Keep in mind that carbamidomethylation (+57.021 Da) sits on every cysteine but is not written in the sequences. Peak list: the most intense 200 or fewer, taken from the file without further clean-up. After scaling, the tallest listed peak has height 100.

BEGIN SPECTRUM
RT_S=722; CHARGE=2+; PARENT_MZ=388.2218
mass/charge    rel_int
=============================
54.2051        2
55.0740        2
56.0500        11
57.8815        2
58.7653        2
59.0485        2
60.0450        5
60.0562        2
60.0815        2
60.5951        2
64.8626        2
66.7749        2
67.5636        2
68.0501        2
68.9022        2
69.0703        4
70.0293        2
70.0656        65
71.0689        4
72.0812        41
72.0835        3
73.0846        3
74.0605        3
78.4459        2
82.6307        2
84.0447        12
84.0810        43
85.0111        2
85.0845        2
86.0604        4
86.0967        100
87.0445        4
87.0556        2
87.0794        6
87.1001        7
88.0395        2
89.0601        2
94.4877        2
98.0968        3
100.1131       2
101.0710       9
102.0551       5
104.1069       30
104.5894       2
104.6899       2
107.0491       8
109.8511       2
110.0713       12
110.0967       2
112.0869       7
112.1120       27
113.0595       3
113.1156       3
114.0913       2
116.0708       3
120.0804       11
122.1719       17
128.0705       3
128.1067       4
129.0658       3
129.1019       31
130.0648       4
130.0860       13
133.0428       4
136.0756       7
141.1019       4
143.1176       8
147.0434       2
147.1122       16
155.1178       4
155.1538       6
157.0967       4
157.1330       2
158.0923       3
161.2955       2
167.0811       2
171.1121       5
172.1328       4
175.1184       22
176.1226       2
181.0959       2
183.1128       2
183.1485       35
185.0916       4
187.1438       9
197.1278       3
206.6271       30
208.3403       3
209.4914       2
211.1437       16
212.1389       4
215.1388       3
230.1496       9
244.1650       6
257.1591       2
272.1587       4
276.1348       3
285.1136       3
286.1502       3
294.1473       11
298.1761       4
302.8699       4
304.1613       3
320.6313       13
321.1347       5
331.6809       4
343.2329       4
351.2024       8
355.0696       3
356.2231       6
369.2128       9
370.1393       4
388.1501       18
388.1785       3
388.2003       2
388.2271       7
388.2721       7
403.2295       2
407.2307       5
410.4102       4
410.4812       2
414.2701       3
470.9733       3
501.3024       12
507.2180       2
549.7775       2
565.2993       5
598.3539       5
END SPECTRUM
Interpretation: (+26)-IASAIM(ox)K (confidence 55%); else something else (confidence 45%)
Observed mass: 774.429 Da
What each peak is: 147.11 (y1); 294.15 (y2); 407.23 (y3); 565.30 (y5); 211.14 (b2); 298.18 (b3); 369.21 (b4); 129.10 (y1-H2O); 130.09 (y1-NH3); 230.15 (y2-CH4SO); 276.13 (y2-H2O); 343.23 (y3-CH4SO); 414.27 (y4-CH4SO); 501.30 (y5-CH4SO); 351.20 (b4-H2O); 112.11 (a1); 183.15 (a2); 356.22 (precursor-CH4SO++); 272.16 (internal SAI); 60.05 (Imm-S); 84.08 (Imm-K-NH3); 86.10 (Imm-L/I); 85.08 (Imm-K-NH3 isotope); 113.12 (a1 isotope)

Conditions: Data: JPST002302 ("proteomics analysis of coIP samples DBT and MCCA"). Species: Mus musculus. The sample: treatment: anti-MCCA antibody pull-down. Proteolysis was carried out with trypsin. Mass spectrometer Q Exactive, fragmentation HCD.